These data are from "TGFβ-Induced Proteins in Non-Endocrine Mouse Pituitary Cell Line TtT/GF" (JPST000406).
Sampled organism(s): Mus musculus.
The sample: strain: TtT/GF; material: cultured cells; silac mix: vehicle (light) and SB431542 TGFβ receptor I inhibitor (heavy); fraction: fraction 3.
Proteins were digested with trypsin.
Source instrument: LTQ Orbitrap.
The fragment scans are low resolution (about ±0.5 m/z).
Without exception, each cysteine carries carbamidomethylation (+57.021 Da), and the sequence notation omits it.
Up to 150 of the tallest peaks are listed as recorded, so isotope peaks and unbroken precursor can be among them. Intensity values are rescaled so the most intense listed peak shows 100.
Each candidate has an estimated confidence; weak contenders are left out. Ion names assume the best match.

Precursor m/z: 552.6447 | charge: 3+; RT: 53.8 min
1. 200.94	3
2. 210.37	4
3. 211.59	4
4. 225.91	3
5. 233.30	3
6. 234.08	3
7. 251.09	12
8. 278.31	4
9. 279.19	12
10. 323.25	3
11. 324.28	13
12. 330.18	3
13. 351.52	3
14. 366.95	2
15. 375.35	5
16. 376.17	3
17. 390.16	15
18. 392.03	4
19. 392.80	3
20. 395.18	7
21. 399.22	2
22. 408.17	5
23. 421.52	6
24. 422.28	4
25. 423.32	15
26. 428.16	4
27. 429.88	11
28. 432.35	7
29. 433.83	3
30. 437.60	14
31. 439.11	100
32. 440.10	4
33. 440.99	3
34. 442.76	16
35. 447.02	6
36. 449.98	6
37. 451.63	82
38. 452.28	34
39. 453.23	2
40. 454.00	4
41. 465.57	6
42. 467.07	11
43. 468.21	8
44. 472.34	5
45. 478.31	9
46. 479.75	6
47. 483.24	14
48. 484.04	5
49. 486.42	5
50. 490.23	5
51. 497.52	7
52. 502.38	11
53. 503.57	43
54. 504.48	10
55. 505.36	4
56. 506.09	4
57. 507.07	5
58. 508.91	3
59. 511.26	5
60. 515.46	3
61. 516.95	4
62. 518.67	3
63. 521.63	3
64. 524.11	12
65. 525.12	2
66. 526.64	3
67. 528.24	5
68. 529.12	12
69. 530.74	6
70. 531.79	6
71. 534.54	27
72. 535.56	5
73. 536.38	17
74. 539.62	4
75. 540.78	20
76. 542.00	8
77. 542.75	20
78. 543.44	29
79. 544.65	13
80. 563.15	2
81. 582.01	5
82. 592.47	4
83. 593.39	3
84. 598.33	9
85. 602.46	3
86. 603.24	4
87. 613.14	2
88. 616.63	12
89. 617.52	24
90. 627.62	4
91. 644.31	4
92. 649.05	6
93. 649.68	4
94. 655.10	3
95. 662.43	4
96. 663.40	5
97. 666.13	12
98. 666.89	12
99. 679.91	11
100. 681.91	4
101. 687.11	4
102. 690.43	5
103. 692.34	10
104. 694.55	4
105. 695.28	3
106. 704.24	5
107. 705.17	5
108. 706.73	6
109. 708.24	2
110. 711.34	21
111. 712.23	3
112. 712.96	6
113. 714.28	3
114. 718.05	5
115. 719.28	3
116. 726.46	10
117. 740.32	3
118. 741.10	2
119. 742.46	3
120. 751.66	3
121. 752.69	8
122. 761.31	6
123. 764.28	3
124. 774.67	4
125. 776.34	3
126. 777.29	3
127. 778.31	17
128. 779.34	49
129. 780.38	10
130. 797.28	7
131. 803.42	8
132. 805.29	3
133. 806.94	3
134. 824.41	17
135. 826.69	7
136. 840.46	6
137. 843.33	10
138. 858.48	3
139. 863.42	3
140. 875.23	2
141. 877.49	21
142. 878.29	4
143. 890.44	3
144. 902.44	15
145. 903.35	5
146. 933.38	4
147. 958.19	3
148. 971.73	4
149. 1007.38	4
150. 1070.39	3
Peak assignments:
mz,ion
324.28,y3
390.16,b7^2
423.32,y4
429.88,b8-H2O^2
439.11,b8^2 or y8^2
536.38,y5
617.52,b11^2
779.34,b7 or y14^2
877.49,y8
Sequence: VK(+6)DTDDVPMILVGNK(+6)
Probability correct: 0.99
Modifications: a heavy SILAC label on K2 and a heavy SILAC label on K15; Precursor error: +7.2 ppm; Share of listed intensity explained: 21%; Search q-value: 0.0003; From protein: Ras-related protein Rap-1b (Rap1b, Q99JI6); Precursor neutral mass: 1654.912 Da; Order taken from the database: V1-V7, P8-I10, G13-K15